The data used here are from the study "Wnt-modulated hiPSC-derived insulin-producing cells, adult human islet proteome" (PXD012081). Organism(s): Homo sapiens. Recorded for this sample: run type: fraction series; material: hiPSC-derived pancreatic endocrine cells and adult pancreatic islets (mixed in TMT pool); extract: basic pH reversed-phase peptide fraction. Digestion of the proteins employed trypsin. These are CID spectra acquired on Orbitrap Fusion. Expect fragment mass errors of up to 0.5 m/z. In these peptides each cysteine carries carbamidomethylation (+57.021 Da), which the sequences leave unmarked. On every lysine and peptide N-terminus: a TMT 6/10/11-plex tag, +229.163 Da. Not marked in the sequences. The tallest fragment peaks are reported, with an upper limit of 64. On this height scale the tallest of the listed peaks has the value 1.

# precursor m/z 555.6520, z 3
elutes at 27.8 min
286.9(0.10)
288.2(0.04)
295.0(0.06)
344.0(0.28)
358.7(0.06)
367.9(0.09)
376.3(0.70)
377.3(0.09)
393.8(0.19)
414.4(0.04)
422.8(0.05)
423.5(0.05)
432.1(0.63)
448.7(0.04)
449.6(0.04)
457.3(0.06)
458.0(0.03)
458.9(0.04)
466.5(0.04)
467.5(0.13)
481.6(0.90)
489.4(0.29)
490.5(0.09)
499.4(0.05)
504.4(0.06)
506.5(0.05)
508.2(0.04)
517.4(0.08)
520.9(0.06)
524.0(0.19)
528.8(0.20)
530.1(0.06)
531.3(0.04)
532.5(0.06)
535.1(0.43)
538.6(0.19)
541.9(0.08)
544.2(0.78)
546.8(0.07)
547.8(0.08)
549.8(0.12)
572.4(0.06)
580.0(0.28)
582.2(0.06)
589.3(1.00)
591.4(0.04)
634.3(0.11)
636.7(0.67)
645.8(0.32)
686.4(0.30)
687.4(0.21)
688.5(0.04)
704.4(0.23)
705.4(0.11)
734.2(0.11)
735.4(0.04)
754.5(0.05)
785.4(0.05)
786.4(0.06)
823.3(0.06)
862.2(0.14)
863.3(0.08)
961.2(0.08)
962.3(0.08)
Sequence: M(ox)QTQQVNTLK (0.99)
Mods: oxidation on M1
Monoisotopic mass: 1663.9333 Da
Mass error: +0.5 ppm
Share of listed intensity explained: 37%
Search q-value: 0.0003
Protein: Rho-associated protein kinase 2 (ROCK2, O75116)
Position in protein: 812-821
Observed mass: 1663.934 Da
Interpreted peaks: b6++ = 481.6, y1 = 376.3, b5++ = 432.1, y4-H2O = 686.4, y2 = 489.4, y4 = 704.4, b7++ = 538.6, b5 = 862.2, parent-H2O+++ = 549.8, y4 iso1 = 705.4, b4 = 734.2, y2 iso1 = 490.5, y1 iso1 = 377.3, b5 iso1 = 863.3, y6++ = 466.5, b4 iso1 = 735.4